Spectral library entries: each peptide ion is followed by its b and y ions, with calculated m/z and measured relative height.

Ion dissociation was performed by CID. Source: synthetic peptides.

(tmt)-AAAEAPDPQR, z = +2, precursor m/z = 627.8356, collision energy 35
301.207 2 b1
372.244 3 b2
400.230 89 y3
443.282 3 b3
572.324 14 b4
612.310 2 y5
643.361 12 b5
683.347 7 y6
812.390 1 y7
855.441 100 b7
883.427 2 y8
954.464 2 y9
1080.552 1 b9

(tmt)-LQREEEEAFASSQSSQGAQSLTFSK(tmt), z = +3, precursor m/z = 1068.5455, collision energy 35
343.254 1 b1
376.276 19 y1
378.732 2 b4++
412.758 1 y5++
443.253 5 b5++
463.308 26 y2
471.313 5 b2
507.775 8 b6++
520.303 1 y7++
555.821 1 y8++
572.296 16 b7++
584.332 2 y9++
607.814 15 b8++
610.376 36 y3
627.414 4 b3
648.361 3 y10++
681.349 18 b9++
691.878 2 y11++
711.424 72 y4
716.867 32 b10++
735.393 4 y12++
756.457 6 b4
760.383 19 b11++
799.423 2 y13++
803.899 10 b12++
824.508 36 y5
842.939 3 y14++
867.928 21 b13++
885.499 12 b5
886.455 6 y15++
911.540 100 y6
921.973 6 y16++
954.960 14 b15++
995.508 8 y17++
1014.542 19 b6
1018.990 34 b16++
1031.026 3 y18++
1039.599 37 y7
1047.500 39 b17++
1083.019 30 b18++
1110.636 21 y8
1143.584 22 b7
1147.048 75 b19++
1160.069 3 y20++
1167.657 68 y9
1190.564 33 b20++
1214.621 26 b8
1224.590 6 y21++
1247.106 38 b21++
1289.111 19 y22++
1295.716 16 y10
1297.630 28 b22++
1361.690 34 b9
1367.162 7 y23++
1371.164 6 b23++
1382.748 18 y11
1414.680 15 b24++
1431.191 8 y24++
1432.727 35 b10
1469.780 20 y12
1519.759 14 b11
1597.838 3 y13
1606.791 7 b12
1684.870 4 y14
1734.850 9 b13
1771.902 4 y15
1821.882 4 b14
1842.939 3 y16
1908.914 3 b15

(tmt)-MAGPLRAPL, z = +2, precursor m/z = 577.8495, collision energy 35
229.155 17 y2
300.192 3 y3
333.719 10 y6++
361.211 21 b1
362.229 4 y7++
428.257 100 b6++
432.248 16 b2
456.293 7 y4
463.776 31 b7++
489.269 23 b3
512.302 10 b8++
586.322 1 b4
666.430 9 y6
699.406 16 b5
723.451 24 y7
794.488 39 y8
855.507 4 b6
926.544 8 b7

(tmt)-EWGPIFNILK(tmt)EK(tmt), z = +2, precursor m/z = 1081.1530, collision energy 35
359.213 19 b1
376.276 24 y1
505.318 14 y2
545.292 28 b2
601.897 8 y6++
602.314 28 b3
675.431 9 y7++
699.366 9 b4
731.974 3 y8++
780.500 22 y9++
809.011 24 y10++
812.450 29 b5
828.997 19 b10++
862.576 43 y3
893.519 42 b11++
902.050 100 y11++
959.519 25 b6
975.660 51 y4
1073.562 7 b7
1088.744 14 y5
1186.646 29 b8
1202.787 38 y6
1299.730 23 b9
1349.856 47 y7
1462.940 4 y8
1559.993 38 y9
1617.014 47 y10
1656.988 14 b10
1786.030 26 b11
1803.093 30 y11

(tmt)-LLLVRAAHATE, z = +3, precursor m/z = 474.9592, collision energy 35
148.060 3 y1
249.108 16 y2
264.624 3 y5++
300.143 3 y6++
320.145 7 y3
343.254 4 b1
378.193 10 y7++
412.800 7 b5++
427.728 22 y8++
448.318 14 b6++
456.338 6 b2
457.204 30 y4
483.837 7 b7++
484.270 9 y9++
528.241 1 y5
540.812 7 y10++
552.366 100 b8++
569.422 4 b3
587.885 94 b9++
599.278 1 y6
638.409 19 b10++

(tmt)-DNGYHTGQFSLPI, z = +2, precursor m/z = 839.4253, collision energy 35
345.197 14 b1
459.240 9 b2
551.759 36 b8++
625.294 73 b9++
667.330 5 y12++
668.810 68 b10++
679.325 9 b4
725.352 100 b11++
773.878 68 b12++
816.384 32 b5
917.431 9 b6
999.526 9 y9
1102.511 9 b8
1219.611 9 y11
1249.580 5 b9
1333.654 9 y12
1336.612 5 b10
1449.696 27 b11

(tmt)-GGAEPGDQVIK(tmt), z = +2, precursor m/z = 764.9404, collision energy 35
287.192 5 b1
344.213 8 b2
376.276 34 y1
415.250 24 b3
416.260 2 y5++
489.360 25 y2
493.298 2 y7++
544.293 92 b4
588.428 9 y3
641.346 3 b5
698.367 16 b6
716.487 79 y4
813.394 100 b7
831.514 5 y5
888.535 4 y6
941.453 14 b8
985.588 100 y7
1040.521 20 b9
1114.631 5 y8
1153.605 20 b10
1185.668 2 y9
1242.689 3 y10

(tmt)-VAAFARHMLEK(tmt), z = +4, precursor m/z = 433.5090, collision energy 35
328.198 4 b7+++
329.239 2 b1
371.878 16 b8+++
375.225 4 y4++
376.276 28 y1
400.276 47 b2
409.573 31 b9+++
420.908 7 y8+++
423.263 9 b6++
443.755 5 y5++
444.587 2 y9+++
452.587 7 b10+++
471.313 12 b3
491.793 50 b7++
505.318 62 y2
521.805 4 y6++
557.313 100 b8++
613.855 12 b9++
618.402 12 y3
630.858 8 y8++

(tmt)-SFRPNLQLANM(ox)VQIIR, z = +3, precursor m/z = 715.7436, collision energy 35
472.779 12 b6++
529.346 25 y4
536.809 75 b7++
537.310 62 y9++
593.351 100 b8++
620.372 12 b3
628.414 75 y5
685.891 38 b10++
759.408 25 b11++
808.943 25 b12++
841.480 12 y14++
872.972 25 b13++
889.492 25 y7
929.514 12 b14++
960.530 38 y8
986.056 25 b15++
1073.614 25 y9

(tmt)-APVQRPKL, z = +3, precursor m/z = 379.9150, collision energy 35
130.602 7 y2++
132.102 7 y1
260.197 2 y2
301.207 23 b1
321.208 3 y5++
357.250 9 y3
391.248 13 b5++
398.260 4 b2
419.269 10 y7++
439.774 5 b6++
497.328 8 b3
503.822 100 b7++
513.351 46 y4
625.387 2 b4
641.409 8 y5

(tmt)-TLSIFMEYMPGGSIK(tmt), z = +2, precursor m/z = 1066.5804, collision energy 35
331.218 4 b1
376.276 23 y1
444.302 6 b2
489.360 3 y2
531.334 15 b3
633.413 4 y4
644.418 14 b4
690.435 5 y5
787.488 100 y6
791.486 25 b5
901.475 8 y14++
918.528 22 y7
922.527 16 b6
1051.570 27 b7
1081.591 16 y8
1210.634 21 y9
1214.633 16 b8
1341.674 17 y10
1345.673 54 b9
1488.743 17 y11
1499.748 2 b11
1601.827 5 y12
1643.801 4 b13
1688.859 8 y13
1756.885 3 b14
1801.943 5 y14

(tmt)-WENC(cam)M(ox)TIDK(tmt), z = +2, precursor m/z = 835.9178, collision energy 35
376.276 100 y1
416.250 14 b1
491.303 16 y2
545.292 22 b2
563.775 1 y7++
604.387 7 y3
628.297 1 y8++
659.335 13 b3
705.434 11 y4
819.366 12 b4
852.470 3 y5
966.401 4 b5
1012.500 5 y6
1067.449 4 b6
1126.543 12 y7
1180.533 10 b7
1255.586 7 y8
1295.560 61 b8

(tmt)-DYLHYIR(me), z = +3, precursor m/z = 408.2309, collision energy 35
189.135 20 y1
301.674 57 y4++
302.219 27 y2
345.197 19 b1
358.216 6 y5++
379.705 38 b4++
439.748 18 y6++
461.237 5 b5++
465.282 100 y3
508.260 30 b2
517.779 25 b6++
602.341 28 y4
621.345 81 b3
758.403 2 b4
878.488 2 y6